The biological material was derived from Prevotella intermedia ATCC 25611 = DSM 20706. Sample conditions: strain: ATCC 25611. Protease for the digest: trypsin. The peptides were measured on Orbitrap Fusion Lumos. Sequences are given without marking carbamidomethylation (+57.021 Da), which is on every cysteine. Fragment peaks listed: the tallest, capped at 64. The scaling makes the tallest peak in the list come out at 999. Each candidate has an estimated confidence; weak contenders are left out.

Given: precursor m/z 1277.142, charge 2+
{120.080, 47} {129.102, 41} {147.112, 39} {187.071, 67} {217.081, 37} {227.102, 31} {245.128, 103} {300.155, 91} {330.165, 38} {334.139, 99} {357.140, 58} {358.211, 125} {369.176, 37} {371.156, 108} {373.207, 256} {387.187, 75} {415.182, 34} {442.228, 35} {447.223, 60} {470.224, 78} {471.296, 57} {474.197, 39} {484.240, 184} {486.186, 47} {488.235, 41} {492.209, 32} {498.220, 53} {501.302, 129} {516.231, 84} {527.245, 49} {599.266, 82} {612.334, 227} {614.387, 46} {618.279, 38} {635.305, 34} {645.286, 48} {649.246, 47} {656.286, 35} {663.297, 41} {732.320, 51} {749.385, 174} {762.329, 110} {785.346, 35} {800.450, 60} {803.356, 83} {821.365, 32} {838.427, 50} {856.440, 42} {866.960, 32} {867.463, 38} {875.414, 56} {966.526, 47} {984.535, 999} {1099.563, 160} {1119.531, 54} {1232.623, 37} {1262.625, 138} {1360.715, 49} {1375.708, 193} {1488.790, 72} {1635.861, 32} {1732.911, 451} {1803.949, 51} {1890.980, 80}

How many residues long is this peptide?
The peptide is 23 residues long.

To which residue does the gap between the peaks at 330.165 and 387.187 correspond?
Observed difference: 57.022. Matching residue: glycine (G). Residue mass: 57.021.

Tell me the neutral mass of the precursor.
M = (m/z − 1.00728) × 2 = 2552.269 Da.

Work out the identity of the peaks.
147.112 y1 +K, 373.207 y3 +PE, 501.302 y4 +K, 614.387 y5 +I, 800.450 y7 +GE, 984.535 y9 +PS, 1099.563 y10 +D, 1262.625 y11 +Y, 1375.708 y12 +L, 1488.790 y13 +I, 1635.861 y14 +F, 1732.911 y15 +P, 866.960 y15^2, 1803.949 y16 +A, 1890.980 y17 +S, 217.081 b2 +TD, 330.165 b3 +I, 387.187 b4 +G, 516.231 b5 +E, 663.297 b6 +F, 821.365 b8 +SA, 129.102 y1-H2O, 966.526 y9-H2O, 369.176 b4-H2O, 498.220 b5-H2O, 645.286 b6-H2O, 732.320 b7-H2O, 803.356 b8-H2O, 488.235 a5, 635.305 a6, 187.071 internal GE, 227.102 internal PE, 245.128 internal PF, 300.155 internal IGE, 334.139 internal GEF, 357.140 internal DPSG, 358.211 internal PFI, 371.156 internal PSGE, 415.182 internal DIGE, 447.223 internal IGEF, 471.296 internal PFIL, 484.240 internal PSGEI, 612.334 internal PSGEIK, 749.385 internal PFILYD, 120.080 imm(F), 867.463 y15^2 13C

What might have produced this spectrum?
TDIGEFSAPFILYDPSGEIKPEK [0.99]

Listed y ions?
y1, y3, y4, y5, y7, y9, y10, y11, y12, y13, y14, y15, y16 and y17.

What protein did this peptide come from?
Sulfatase (CUB97_04400, A0A2M8M8M0), residues 524 to 546; it is shared, with other genes numbering 9.